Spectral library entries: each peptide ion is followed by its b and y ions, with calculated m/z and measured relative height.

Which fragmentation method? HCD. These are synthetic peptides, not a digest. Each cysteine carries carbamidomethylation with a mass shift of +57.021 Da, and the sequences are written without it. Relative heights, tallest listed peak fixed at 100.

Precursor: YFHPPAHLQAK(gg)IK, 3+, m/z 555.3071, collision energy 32
147.113, 10 <y1>; 260.197, 3 <y2>; 311.139, 1 <b2>; 425.703, 5 <b7(2+)>; 448.198, 23 <b3>;
476.290, 5 <y7(2+)>; 482.245, 2 <b8(2+)>; 502.335, 3 <y3>; 511.809, 2 <y8(2+)>; 545.251, 3 <b4>;
560.335, 15 <y9(2+)>; 573.372, 7 <y4>; 608.862, 100 <y10(2+)>; 677.391, 7 <y11(2+)>; 701.430, 8 <y5>;
713.341, 4 <b6>; 814.515, 7 <y6>; 850.399, 4 <b7>; 951.573, 2 <y7>; 963.484, 1 <b8>;
1022.611, 2 <y8>; 1119.663, 3 <y9>

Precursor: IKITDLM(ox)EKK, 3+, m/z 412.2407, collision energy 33
138.108, 3 <y2(2+)>; 147.113, 41 <y1>; 242.186, 29 <b2>; 275.208, 56 <y2>; 332.689, 22 <y5(2+)>;
355.270, 14 <b3>; 390.202, 5 <y6(2+)>; 404.250, 28 <y3>; 440.726, 28 <y7(2+)>; 497.268, 14 <y8(2+)>;
551.286, 42 <y4>; 561.315, 22 <y9(2+)>; 571.345, 21 <b5>; 664.370, 41 <y5>; 684.429, 4 <b6>;
779.397, 52 <y6>; 880.444, 100 <y7>; 993.529, 14 <y8>

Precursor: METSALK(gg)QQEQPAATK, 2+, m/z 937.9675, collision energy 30
147.113, 9 <y1>; 248.160, 25 <y2>; 261.090, 19 <b2>; 319.198, 19 <y3>; 362.138, 10 <b3>;
390.235, 7 <y4>; 487.287, 100 <y5>; 520.207, 11 <b5>; 615.346, 13 <y6>; 621.826, 7 <y10(2+)>;
633.291, 12 <b6>; 678.367, 8 <y11(2+)>; 744.389, 23 <y7>; 757.402, 9 <y13(2+)>; 807.926, 18 <y14(2+)>;
872.447, 27 <y8>; 875.429, 19 <b7>; 1000.506, 47 <y9>; 1003.488, 6 <b8>; 1131.546, 5 <b9>;
1242.644, 49 <y10>; 1260.589, 6 <b10>; 1355.728, 25 <y11>; 1388.647, 11 <b11>; 1426.765, 7 <y12>;
1513.797, 4 <y13>